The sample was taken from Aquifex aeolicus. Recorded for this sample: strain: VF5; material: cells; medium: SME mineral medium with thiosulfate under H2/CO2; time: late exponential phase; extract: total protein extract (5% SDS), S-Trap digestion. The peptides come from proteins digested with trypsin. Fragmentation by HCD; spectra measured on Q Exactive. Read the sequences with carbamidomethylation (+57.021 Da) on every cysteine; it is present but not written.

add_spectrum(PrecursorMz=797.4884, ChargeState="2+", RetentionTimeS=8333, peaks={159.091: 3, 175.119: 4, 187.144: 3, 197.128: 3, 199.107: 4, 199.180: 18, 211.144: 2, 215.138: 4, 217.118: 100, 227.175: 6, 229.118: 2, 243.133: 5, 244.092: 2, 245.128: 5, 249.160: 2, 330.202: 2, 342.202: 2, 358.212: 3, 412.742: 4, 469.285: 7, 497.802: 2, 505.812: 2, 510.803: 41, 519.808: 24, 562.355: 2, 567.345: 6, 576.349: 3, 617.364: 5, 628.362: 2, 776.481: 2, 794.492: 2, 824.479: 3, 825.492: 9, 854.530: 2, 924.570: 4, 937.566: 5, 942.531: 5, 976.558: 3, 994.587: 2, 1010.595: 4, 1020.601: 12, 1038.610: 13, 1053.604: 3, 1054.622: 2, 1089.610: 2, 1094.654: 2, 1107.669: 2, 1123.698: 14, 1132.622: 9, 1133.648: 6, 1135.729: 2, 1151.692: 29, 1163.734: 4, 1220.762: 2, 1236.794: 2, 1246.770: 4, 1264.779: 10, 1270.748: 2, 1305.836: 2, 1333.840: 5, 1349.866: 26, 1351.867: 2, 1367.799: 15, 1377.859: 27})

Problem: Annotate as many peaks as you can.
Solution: y2 +PT (217.118), y3 +I (330.202), y9 (1010.595), y9++ (505.812), y10 +L (1123.698), y10++ (562.355), y11 +F (1270.748), y12 +P (1367.799), b2 +LI (227.175), b7 (854.530), b10 +PVI (1163.734), b11 +T (1264.779), b12 +I (1377.859), y2-H2O (199.107), b11-H2O (1246.770), a2 (199.180), a10 (1135.729), a12 (1349.866), internal IT-CO (187.144), internal PV (197.128), internal IP (211.144), internal IT (215.138), internal PF (245.128), internal IPF (358.212)

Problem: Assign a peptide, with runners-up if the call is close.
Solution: LIPFLNRPVITIPT - very strong, 99%

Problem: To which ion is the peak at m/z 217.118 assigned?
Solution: m/z 217.118, ion y2, the last 2 residues (PT), charge 1+.

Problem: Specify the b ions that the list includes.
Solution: b2, b7, b10, b11 and b12.